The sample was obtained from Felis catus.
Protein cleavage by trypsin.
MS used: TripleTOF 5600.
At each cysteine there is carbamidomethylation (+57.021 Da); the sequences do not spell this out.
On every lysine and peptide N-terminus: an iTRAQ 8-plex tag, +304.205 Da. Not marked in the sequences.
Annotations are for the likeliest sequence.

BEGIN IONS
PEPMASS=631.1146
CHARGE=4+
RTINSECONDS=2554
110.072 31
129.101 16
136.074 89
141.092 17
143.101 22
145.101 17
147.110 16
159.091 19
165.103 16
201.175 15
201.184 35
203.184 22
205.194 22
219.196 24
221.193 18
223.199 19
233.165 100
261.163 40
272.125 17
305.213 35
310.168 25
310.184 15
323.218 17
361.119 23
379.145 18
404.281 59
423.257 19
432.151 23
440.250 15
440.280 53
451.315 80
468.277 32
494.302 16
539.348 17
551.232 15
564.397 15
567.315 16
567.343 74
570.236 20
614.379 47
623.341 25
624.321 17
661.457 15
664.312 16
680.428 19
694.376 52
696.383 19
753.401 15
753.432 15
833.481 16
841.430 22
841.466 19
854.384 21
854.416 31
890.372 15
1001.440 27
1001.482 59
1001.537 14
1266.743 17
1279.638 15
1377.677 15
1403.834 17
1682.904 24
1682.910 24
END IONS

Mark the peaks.
- y1 +K, 451.32
- y2 +Y, 614.38
- b1 +V, 404.28
- b2 +Y, 567.34
- b3 +L, 680.43
- b8, 1266.74
- b9 +H, 1403.83
- b11 2+ +YD, 841.47
- y9-H2O 2+, 696.38
- a2, 539.35
- imm(H), 110.07
- imm(Y), 136.07
- tag ion, 305.21

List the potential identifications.
#1 VYLLYRPGHYDILYK - 99%